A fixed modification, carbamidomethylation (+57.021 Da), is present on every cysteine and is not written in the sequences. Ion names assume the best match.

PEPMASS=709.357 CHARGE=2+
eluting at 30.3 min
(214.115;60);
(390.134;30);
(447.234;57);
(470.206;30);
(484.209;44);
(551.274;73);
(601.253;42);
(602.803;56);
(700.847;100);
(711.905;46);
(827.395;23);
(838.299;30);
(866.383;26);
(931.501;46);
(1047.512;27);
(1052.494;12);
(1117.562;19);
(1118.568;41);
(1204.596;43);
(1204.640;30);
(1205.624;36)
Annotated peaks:
- 447.234: y3 +NWK
- 931.501: y7
- 1117.562: y9 +AD
- 1204.596: y10 +S
- 602.803: y10(2+)
- 214.115: b2 +NV
- 601.253: b6
- 700.847: precursor-NH3(2+)
Matches:
1. NVSADNLKENWK - 0.90
Monoisotopic mass: 1416.6997 Da; Matched intensity: 49%; Bonds covered: 5 of 11; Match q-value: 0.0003; From protein: Hypothetical lipoprotein (Fjoh_5000, A5F9X2); Order not shown by the fragments: N1-V2, A4-D5, L7-E9, N10-K12

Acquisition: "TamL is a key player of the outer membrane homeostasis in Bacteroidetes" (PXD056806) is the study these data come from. The material is from Flavobacterium johnsoniae. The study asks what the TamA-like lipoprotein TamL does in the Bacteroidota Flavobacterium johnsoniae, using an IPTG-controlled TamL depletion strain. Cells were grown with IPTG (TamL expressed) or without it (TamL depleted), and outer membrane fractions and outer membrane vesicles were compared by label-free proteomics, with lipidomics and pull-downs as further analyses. Sample conditions: medium: CYE medium. Protein digestion was performed with trypsin. Mass spectrometer: timsTOF Pro.